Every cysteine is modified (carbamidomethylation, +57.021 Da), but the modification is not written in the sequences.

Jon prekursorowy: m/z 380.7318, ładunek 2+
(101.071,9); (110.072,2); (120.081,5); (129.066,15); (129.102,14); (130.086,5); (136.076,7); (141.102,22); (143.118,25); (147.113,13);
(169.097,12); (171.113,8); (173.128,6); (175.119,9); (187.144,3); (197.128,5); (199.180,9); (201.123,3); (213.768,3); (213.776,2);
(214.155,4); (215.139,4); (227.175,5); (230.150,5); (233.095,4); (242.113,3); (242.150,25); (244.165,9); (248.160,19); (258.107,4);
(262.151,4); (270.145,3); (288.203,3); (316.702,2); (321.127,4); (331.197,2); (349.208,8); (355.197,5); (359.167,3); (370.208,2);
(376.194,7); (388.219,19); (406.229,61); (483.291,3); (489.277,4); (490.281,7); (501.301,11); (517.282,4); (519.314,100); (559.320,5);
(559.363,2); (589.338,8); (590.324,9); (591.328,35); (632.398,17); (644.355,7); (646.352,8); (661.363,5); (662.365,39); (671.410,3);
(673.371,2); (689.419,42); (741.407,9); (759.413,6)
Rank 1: AGILGTTK (very high)
Formula: C33H61N9O11
Mass error: -0.0 ppm
Intensity explained: 59%
Cleavages seen: 7 of 7
Termini: one end was not made by the enzyme
Order not shown by the fragments: none
Annotation: 519.31 y5, 406.23 y4, 689.42 y7, 242.15 b3, 143.12 internal GI-CO, 248.16 y2, 388.22 y4-H2O, 632.40 y6, 129.07 b2, 129.10 y1-H2O, 147.11 y1, 501.30 y5-H2O, 199.18 internal IL-CO, 101.07 a2, 349.21 y3, 171.11 internal GI, 130.09 y1-NH3, 230.15 y2-H2O, 227.18 internal IL, 214.16 a3, 671.41 y7-H2O, 316.70 y6++, 331.20 y3-H2O

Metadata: Species of origin: Homo sapiens. The sample: strain: U2OS; material: cell lysate pull-down (bound fraction); extract: nanotrap immunoprecipitation. Digest: trypsin. Data acquired on Q Exactive HF. These are deconvoluted peaks, so an ion of higher charge, the precursor included, can appear at its 1+ m/z.